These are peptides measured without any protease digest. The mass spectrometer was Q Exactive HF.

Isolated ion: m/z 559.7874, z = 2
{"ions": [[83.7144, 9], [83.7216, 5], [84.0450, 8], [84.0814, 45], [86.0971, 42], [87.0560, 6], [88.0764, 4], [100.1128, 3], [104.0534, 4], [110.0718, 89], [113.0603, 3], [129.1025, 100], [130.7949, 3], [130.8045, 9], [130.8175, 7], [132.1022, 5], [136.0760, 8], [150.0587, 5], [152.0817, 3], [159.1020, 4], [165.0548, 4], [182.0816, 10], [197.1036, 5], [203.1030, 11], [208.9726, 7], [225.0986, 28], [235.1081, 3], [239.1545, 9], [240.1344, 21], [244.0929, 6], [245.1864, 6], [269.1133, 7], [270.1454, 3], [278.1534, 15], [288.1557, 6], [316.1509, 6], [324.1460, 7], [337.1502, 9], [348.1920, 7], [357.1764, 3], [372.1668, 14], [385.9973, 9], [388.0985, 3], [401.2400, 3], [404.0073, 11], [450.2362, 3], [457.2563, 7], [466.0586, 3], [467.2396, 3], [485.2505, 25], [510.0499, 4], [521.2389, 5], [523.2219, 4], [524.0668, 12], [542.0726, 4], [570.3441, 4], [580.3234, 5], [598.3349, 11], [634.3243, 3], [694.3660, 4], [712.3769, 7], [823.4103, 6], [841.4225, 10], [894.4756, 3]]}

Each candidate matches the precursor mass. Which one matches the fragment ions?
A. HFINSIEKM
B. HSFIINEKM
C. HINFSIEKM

(B)

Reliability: firm
What each peak is: 150.0587 = y1, 278.1534 = y2, 521.2389 = y4, 634.3243 = y5, 894.4756 = y7, 225.0986 = b2, 372.1668 = b3, 485.2505 = b4, 598.3349 = b5, 712.3769 = b6, 841.4225 = b7, 467.2396 = b4-H2O, 580.3234 = b5-H2O, 694.3660 = b6-H2O, 823.4103 = b7-H2O, 197.1036 = a2, 457.2563 = a4, 570.3441 = a5, 235.1081 = internal SF, 244.0929 = internal NE, 348.1920 = internal SFI, 357.1764 = internal INE, 84.0450 = imm(E-H2O), 84.0814 = imm(K-NH3), 86.0971 = imm(L/I), 87.0560 = imm(N), 104.0534 = imm(M), 110.0718 = imm(H)